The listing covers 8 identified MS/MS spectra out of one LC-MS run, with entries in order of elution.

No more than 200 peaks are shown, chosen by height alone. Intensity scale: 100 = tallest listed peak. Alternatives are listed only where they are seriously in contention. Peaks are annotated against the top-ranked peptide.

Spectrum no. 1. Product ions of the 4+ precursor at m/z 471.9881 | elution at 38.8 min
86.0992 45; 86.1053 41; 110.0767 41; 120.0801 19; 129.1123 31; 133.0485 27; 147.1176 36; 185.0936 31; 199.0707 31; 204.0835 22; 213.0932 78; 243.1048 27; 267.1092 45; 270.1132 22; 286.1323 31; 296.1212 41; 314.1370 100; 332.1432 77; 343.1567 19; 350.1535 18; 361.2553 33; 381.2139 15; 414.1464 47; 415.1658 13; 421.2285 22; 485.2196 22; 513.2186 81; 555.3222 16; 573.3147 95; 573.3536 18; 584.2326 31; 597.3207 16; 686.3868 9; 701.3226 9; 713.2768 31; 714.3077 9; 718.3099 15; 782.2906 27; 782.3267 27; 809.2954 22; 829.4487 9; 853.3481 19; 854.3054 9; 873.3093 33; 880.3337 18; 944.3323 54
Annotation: 147.1176 (y1 +K) | 361.2553 (y3 +TI) | 573.3147 (y5 +PD) | 686.3868 (y6 +I) | 267.1092 (b2 +HE) | 414.1464 (b3 +M(ox)) | 513.2186 (b4 +V) | 584.2326 (b5 +A) | 713.2768 (b6 +E) | 873.3093 (b7 +C(cam)) | 944.3323 (b8 +A) | 555.3222 (y5-H2O) | 86.0992 (Imm-L/I)
Top candidate: HEM(ox)VAEC(cam)AVVGIPDTIK
Estimated probability: 99%

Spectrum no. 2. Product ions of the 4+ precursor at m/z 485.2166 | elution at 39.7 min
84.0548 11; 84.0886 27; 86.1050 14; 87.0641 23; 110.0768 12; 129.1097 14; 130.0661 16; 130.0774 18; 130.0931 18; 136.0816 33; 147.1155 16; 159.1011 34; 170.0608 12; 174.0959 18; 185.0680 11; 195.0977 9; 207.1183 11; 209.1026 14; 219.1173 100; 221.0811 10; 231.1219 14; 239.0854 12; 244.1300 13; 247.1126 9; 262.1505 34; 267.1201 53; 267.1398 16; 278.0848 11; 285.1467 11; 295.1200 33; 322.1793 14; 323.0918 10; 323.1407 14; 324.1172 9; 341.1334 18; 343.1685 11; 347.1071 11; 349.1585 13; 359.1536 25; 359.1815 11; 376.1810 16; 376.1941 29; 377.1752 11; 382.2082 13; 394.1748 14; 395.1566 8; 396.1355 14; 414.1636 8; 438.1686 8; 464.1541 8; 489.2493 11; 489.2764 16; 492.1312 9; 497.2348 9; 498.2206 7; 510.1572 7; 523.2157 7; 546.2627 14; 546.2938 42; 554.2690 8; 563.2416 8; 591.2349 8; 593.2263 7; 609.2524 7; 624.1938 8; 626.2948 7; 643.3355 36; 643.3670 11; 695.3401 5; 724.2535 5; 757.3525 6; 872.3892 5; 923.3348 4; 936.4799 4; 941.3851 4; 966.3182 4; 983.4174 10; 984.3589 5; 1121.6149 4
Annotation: 147.1155 (y1 +K) | 262.1505 (y2 +D) | 376.1810 (y3 +N) | 489.2764 (y4 +I) | 546.2938 (y5 +G) | 643.3355 (y6 +P) | 322.1793 (y6²⁺) | 872.3892 (y8 +DN) | 295.1200 (b2 +YM) | 394.1748 (b3 +V) | 523.2157 (b4 +E) | 244.1300 (y2-H2O) | 359.1536 (y3-NH3) | 626.2948 (y6-NH3) | 983.4174 (y9-H2O) | 267.1201 (a2) | 382.2082 (internal-NPGI) | 497.2348 (internal-PGIND)
Top candidate: YMVENNWEDNPGINDK
Estimated probability: 99%

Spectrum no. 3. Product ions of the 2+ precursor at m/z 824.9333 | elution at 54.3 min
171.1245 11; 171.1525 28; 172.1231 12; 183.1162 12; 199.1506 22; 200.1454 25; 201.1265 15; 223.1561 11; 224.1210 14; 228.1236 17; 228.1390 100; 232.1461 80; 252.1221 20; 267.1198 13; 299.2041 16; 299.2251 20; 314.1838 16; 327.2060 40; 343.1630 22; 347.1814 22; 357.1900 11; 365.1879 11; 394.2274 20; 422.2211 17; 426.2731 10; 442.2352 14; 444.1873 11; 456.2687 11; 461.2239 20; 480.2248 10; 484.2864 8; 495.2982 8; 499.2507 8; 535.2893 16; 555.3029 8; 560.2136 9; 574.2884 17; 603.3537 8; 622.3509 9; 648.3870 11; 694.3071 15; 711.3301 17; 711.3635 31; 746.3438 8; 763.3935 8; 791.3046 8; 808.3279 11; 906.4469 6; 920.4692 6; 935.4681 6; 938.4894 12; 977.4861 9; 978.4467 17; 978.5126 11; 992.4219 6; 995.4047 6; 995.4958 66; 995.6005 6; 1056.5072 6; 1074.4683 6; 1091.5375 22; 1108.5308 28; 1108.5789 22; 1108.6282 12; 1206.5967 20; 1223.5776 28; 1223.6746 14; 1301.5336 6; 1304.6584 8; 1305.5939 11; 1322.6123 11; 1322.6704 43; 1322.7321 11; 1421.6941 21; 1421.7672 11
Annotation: 232.1461 (y2 +GR) | 347.1814 (y3 +D) | 461.2239 (y4 +N) | 574.2884 (y5 +L) | 711.3635 (y6 +H) | 938.4894 (y8 +IN) | 995.4958 (y9 +G) | 1108.5789 (y10 +I) | 1223.5776 (y11 +D) | 1322.6704 (y12 +V) | 1421.7672 (y13 +V) | 228.1390 (b3 +GAV) | 327.2060 (b4 +V) | 426.2731 (b5 +V) | 444.1873 (y4-NH3) | 694.3071 (y6-NH3) | 920.4692 (y8-H2O) | 977.4861 (y9-H2O) | 978.4467 (y9-NH3) | 1091.5375 (y10-NH3) | 1206.5967 (y11-NH3) | 1304.6584 (y12-H2O) | 200.1454 (a3) | 343.1630 (internal-LND) | 422.2211 (internal-GINH) | 480.2248 (internal-HLND)
Top candidate: GAVVVDIGINHLNDGR
Estimated probability: 99%

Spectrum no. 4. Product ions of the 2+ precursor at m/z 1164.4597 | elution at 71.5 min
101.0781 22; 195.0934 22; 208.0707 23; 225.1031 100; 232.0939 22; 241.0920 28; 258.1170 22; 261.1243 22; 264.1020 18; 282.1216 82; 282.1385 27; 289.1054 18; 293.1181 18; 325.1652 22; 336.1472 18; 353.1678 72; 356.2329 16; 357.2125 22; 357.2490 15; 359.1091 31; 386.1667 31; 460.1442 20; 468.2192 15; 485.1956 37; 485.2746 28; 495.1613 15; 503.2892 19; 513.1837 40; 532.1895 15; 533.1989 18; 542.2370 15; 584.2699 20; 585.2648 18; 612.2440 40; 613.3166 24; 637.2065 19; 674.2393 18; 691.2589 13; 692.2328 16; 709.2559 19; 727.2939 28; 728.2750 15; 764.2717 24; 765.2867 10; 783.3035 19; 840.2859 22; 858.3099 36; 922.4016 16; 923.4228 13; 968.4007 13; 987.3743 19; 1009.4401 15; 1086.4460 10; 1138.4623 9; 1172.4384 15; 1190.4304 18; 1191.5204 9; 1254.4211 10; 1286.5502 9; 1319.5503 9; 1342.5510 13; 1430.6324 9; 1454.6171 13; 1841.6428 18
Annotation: 503.2892 (y4) | 922.4016 (y7 +C(cam)MQ) | 1009.4401 (y8 +S) | 1138.4623 (y9 +E) | 1342.5510 (y11 +GF) | 225.1031 (b2 +SH) | 282.1216 (b3 +G) | 353.1678 (b4 +A) | 513.1837 (b5 +C(cam)) | 612.2440 (b6 +V) | 727.2939 (b7 +D) | 858.3099 (b8 +M) | 1190.4304 (b11 +QGF) | 1319.5503 (b12 +E) | 356.2329 (y3-H2O) | 357.2125 (y3-NH3) | 485.2746 (y4-H2O) | 613.3166 (y5-H2O) | 264.1020 (b3-H2O) | 495.1613 (b5-H2O) | 709.2559 (b7-H2O) | 840.2859 (b8-H2O) | 968.4007 (b9-H2O) | 1172.4384 (b11-H2O) | 325.1652 (a4) | 485.1956 (a5) | 386.1667 (internal-QEQ)
Top candidate: SHGAC(cam)VDMQGFESC(cam)MQEQVK
Estimated probability: 99%

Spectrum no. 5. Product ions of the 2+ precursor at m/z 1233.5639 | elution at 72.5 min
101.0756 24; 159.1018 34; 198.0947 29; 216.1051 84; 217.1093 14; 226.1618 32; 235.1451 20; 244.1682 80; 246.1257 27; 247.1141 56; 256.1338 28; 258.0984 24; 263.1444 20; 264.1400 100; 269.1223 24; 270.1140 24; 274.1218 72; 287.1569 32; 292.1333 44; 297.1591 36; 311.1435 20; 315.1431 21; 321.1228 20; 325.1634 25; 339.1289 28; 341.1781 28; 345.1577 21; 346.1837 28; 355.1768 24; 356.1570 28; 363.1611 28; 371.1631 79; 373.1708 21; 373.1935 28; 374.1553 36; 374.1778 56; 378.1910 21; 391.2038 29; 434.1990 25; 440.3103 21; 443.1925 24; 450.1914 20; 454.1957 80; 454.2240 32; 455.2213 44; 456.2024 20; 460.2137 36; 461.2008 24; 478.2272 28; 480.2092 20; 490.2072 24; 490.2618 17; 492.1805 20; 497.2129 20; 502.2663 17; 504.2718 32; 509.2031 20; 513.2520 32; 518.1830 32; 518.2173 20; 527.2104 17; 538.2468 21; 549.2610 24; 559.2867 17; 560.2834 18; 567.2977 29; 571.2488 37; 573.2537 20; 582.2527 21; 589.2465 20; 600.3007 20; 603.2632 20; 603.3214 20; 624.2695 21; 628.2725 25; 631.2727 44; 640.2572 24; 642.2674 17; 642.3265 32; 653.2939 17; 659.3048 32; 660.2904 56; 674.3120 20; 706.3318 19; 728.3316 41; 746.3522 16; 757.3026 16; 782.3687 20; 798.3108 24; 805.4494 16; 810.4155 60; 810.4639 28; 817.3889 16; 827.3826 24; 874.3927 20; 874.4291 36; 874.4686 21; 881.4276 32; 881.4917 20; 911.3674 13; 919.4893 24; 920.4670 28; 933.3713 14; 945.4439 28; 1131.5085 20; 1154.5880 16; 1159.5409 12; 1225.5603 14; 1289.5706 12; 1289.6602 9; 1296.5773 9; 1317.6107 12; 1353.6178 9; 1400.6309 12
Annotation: 244.1682 (y2 +PK) | 504.2718 (y4 +M(ox)I) | 706.3318 (y6 +SD) | 874.4291 (y8 +PA) | 945.4439 (y9 +A) | 1131.5085 (y11 +AD) | 1289.5706 (y13 +AS) | 292.1333 (b2 +QY) | 391.2038 (b3 +V) | 478.2272 (b4 +S) | 1400.6309 (y14-NH3) | 274.1218 (b2-H2O) | 373.1935 (b3-H2O) | 374.1778 (b3-NH3) | 460.2137 (b4-H2O) | 461.2008 (b4-NH3) | 589.2465 (b5-NH3) | 659.3048 (b6-H2O) | 660.2904 (b6-NH3) | 746.3522 (b7-H2O) | 1159.5409 (b10-H2O) | 1317.6107 (b12-H2O) | 264.1400 (a2) | 518.1830 (internal-PASDM(ox)) | 631.2727 (internal-PASDM(ox)I)
Top candidate: QYVSQASVWQASADAPASDM(ox)IPK
Estimated probability: 90%

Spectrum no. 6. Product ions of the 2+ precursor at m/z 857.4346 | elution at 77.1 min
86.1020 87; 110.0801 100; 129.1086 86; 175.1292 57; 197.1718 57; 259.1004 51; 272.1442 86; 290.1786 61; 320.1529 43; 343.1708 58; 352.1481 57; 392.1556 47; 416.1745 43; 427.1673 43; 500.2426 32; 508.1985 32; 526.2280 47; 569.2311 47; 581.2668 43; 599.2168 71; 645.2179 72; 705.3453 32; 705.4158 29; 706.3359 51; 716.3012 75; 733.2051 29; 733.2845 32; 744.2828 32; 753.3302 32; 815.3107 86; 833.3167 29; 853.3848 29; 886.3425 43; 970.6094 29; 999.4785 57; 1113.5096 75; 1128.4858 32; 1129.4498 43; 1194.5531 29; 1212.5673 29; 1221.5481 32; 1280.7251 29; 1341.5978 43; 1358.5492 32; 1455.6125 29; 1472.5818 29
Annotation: 970.6094 (y9) | 645.2179 (b6) | 744.2828 (b7 +V) | 815.3107 (b8 +A) | 886.3425 (b9 +A) | 999.4785 (b10 +L) | 500.2426 (b10²⁺) | 1113.5096 (b11 +N) | 1212.5673 (b12 +V) | 1341.5978 (b13 +E) | 1194.5531 (b12-H2O) | 716.3012 (a7)
Top candidate: SMSSDHVAALNVELLK
Estimated probability: 99%

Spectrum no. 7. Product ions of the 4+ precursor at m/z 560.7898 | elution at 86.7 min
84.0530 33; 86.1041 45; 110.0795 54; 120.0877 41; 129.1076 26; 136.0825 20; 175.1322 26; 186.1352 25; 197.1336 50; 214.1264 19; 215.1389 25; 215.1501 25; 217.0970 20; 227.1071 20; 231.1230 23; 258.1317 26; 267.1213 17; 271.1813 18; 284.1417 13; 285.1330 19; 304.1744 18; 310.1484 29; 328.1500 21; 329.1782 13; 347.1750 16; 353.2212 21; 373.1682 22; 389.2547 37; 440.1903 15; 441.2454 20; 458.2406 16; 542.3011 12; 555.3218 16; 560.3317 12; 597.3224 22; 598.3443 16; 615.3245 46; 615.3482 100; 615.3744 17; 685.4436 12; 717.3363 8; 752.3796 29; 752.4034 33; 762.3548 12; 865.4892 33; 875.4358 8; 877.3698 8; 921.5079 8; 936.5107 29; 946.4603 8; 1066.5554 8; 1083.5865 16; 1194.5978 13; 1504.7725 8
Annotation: 389.2547 (y3 +TLR) | 615.3482 (y5 +PE) | 752.4034 (y6 +H) | 865.4892 (y7 +I) | 936.5107 (y8 +A) | 1083.5865 (y9 +F) | 542.3011 (y9²⁺) | 271.1813 (y2-NH3) | 597.3224 (y5-H2O) | 1066.5554 (y9-NH3) | 215.1389 (a2) | 328.1500 (internal-PET) | 347.1750 (internal-QFA) | 373.1682 (internal-GVDT)
Top candidate: EIGVDTGGSNVQFAIHPETLR
Estimated probability: 90%

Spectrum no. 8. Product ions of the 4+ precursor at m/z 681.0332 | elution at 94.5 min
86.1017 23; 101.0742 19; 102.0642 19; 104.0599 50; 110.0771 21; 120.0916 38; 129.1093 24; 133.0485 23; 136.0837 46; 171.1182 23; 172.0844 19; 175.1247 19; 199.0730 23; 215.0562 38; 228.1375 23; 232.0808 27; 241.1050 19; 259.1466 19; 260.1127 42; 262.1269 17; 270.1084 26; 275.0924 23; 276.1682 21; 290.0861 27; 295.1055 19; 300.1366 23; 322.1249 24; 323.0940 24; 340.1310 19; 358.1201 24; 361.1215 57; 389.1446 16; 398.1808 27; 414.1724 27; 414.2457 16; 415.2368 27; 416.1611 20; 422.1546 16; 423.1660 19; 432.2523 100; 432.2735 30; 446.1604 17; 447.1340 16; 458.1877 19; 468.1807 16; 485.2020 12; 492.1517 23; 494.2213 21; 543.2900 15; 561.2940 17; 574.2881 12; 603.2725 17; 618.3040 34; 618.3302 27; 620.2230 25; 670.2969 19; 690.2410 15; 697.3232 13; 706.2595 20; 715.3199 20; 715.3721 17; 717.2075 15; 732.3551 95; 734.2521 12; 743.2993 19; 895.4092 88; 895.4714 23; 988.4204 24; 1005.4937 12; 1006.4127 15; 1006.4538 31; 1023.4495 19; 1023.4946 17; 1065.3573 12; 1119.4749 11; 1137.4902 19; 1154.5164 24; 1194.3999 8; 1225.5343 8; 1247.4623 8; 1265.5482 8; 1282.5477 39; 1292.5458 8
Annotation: 175.1247 (y1 +R) | 276.1682 (y2 +T) | 432.2523 (y4 +GV) | 561.2940 (y5 +E) | 618.3302 (y6 +G) | 732.3551 (y7 +N) | 895.4092 (y8 +Y) | 1023.4946 (y9 +Q) | 1154.5164 (y10 +M) | 1225.5343 (y11 +A) | 1282.5477 (y12 +G) | 232.0808 (b2 +AC(cam)) | 361.1215 (b3 +E) | 492.1517 (b4 +M) | 620.2230 (b5 +Q) | 734.2521 (b6 +N) | 1065.3573 (b10) | 259.1466 (y2-NH3) | 414.2457 (y4-H2O) | 415.2368 (y4-NH3) | 543.2900 (y5-H2O) | 715.3199 (y7-NH3) | 1005.4937 (y9-H2O) | 1006.4538 (y9-NH3) | 1137.4902 (y10-NH3) | 1265.5482 (y12-NH3) | 717.2075 (b6-NH3) | 1194.3999 (b11-H2O) | 706.2595 (a6) | 389.1446 (internal-EMQ) | 423.1660 (internal-MQY) | 129.1093 (Imm-R)
Top candidate: AC(cam)EMQNGGGC(cam)FNLGAMQYNGEGVTR
Estimated probability: 99%

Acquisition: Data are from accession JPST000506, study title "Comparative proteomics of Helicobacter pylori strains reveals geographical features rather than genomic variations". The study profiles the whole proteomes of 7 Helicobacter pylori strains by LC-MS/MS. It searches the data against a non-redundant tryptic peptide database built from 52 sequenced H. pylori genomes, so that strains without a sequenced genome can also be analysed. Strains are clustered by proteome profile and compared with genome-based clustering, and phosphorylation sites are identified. The sample: organism: Helicobacter pylori. The proteins had been digested by trypsin.